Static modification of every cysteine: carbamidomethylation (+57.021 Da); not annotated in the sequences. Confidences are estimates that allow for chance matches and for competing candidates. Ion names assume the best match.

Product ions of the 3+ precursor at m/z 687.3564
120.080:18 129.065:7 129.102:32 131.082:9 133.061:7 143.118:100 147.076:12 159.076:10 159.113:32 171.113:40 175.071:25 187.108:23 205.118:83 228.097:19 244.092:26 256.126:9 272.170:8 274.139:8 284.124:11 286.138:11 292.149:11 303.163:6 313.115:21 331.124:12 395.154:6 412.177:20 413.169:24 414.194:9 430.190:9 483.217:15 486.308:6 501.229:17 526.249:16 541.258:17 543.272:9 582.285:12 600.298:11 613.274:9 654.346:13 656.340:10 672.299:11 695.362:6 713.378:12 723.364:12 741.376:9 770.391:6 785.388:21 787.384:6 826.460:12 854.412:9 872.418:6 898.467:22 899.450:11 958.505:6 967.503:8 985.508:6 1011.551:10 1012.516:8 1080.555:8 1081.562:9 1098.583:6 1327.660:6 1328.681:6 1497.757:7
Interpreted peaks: y2 +SV at 205.118; y3 +S at 292.149; b2 +AV at 171.113; b3 +D at 286.138; b4 +Q at 414.194; b5 +S at 501.229; b6 +V at 600.298; b7 +L at 713.378; b8 +L at 826.460; b14 at 1497.757; y2-H2O at 187.108; y3-H2O at 274.139; y11-H2O++ at 543.272; b5-H2O at 483.217; b6-H2O at 582.285; b7-H2O at 695.362; a2 at 143.118; int SA-CO at 131.082; int SS-CO at 147.076; int SA at 159.076; int SS at 175.071; int DQ at 244.092; int PDA at 284.124; int DQS-H2O at 313.115; int DQS at 331.124; int VDQS at 430.190; int LLMK at 486.308; int PDAEL at 526.249
Call: AVDQSVLLMKPDAELSASSV 0.99
Modified residues: none | Calculated monoisotopic mass: 2059.0507 Da | Error: -1.6 ppm | Share of listed intensity explained: 56% | Neutral mass: 2059.047 Da | Cleavage: one end was not made by the enzyme

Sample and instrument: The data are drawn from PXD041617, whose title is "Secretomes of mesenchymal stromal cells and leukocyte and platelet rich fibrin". The sample under study is from Homo sapiens. Experimental condition: material: L-PRF conditioned medium; extract: conditioned medium, 3 kDa ultrafiltration. Digestion: trypsin. Acquired on LTQ Orbitrap Elite with HCD.